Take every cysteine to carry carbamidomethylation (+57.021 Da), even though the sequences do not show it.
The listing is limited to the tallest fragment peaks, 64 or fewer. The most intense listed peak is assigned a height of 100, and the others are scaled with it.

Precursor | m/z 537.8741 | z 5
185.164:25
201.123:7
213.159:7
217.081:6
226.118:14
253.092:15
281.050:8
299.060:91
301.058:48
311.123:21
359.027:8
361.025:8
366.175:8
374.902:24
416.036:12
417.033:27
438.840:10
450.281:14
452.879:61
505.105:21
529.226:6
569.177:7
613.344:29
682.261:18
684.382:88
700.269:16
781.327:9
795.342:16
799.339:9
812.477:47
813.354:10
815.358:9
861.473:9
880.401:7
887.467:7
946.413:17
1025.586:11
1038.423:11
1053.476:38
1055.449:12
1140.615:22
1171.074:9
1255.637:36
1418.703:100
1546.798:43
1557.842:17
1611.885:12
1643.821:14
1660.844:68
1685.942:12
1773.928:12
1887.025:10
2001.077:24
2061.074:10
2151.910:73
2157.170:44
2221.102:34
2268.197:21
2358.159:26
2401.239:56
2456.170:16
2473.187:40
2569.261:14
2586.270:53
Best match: VLDHCSSILNKYDDNVKAYFKR (prob. 0.99)
Modifications: only the fixed ones
Elemental formula: C119H185N33O36S
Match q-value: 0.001
Protein: AH receptor-interacting protein (AIP, O00170)
Taxon: Homo sapiens
Observed mass: 2684.334 Da
Peptide ends: one end was not made by the enzyme
Residues the ladder does not order: N15-V16, F20-R22
Peak annotations: 450.281 is y3, 613.344 is y4, 684.382 is y5, 812.477 is y6, 1025.586 is y8, 1140.615 is y9, 1255.637 is y10, 1418.703 is y11, 1546.798 is y12, 1660.844 is y13, 1773.928 is y14, 887.467 is y14 2+, 2061.074 is y17, 2221.102 is y18, 2358.159 is y19, 2473.187 is y20, 2586.270 is y21, 213.159 is b2, 799.339 is b7, 1643.821 is y13-NH3, 1171.074 is y19-NH3 2+, 2456.170 is y20-NH3, 2569.261 is y21-NH3, 781.327 is b7-H2O, 185.164 is a2, 201.123 is int. SI, 253.092 is int. DH, 366.175 is int. LDH

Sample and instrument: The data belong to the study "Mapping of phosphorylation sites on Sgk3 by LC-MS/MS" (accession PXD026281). This sample is of Homo sapiens origin. Sample conditions: strain: HEK 293T cells (expression host); material: purified recombinant Sgk3 protein; extract: GluC digest. Cleavage enzyme: Glu-C. Spectra were acquired on Q Exactive. The software merged each recognised isotope cluster into one peak at charge 1.